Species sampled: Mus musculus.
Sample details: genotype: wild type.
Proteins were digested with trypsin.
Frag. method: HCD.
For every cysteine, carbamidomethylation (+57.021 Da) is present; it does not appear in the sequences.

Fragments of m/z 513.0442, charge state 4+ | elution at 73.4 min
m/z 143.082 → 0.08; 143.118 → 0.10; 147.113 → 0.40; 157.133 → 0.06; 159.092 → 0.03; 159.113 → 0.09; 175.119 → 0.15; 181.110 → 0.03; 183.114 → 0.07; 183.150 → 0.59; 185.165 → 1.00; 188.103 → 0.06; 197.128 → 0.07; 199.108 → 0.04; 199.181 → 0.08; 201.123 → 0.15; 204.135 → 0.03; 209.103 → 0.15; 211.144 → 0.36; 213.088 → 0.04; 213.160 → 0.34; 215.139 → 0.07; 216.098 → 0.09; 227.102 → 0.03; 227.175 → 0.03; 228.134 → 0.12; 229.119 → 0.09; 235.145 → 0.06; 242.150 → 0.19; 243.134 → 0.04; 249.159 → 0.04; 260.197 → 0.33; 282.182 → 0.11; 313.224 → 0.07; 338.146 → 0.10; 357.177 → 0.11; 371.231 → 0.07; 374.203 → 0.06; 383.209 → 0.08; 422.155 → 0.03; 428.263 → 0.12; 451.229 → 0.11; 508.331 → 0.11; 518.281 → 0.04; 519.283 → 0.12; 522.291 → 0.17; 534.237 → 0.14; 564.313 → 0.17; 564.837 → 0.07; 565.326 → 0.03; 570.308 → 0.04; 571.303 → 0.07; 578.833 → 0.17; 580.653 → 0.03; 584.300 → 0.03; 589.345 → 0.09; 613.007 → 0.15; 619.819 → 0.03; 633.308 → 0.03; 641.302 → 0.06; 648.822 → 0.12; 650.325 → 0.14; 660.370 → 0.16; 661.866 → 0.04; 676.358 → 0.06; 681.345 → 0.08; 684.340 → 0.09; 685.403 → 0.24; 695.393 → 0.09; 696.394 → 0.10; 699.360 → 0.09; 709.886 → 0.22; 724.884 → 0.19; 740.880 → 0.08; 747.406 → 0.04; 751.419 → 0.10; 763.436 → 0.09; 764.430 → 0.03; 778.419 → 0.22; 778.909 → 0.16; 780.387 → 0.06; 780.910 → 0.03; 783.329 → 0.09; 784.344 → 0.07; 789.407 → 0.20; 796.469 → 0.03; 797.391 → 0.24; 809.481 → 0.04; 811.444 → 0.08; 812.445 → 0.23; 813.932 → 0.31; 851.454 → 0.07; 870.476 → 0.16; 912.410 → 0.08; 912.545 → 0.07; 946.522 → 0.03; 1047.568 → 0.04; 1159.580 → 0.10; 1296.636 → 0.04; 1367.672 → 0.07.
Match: VLPLAHSQRPVGLYEELK (0.99)
Elemental formula: C94H153N25O26
Theoretical neutral mass: 2048.1419 Da
Bond coverage: 11 of 17
From protein: Multiple inositol polyphosphate phosphatase 1 (Minpp1, Q9Z2L6)
Protein's organism: Mus musculus
Residues whose order the peaks leave open: V1-L2, S7-R9, P10-V11, G12-L13
Fragment annotation:
147.113 → y1
260.197 → y2
518.281 → y4
681.345 → y5
851.454 → y7
1047.568 → y9
709.886 → y12^2
778.419 → y13^2
519.283 → y13^3
813.932 → y14^2
870.476 → y15^2
580.653 → y15^3
613.007 → y16^3
213.160 → b2
371.231 → y3-18
185.165 → a2
282.182 → PLA internal
422.155 → YEE internal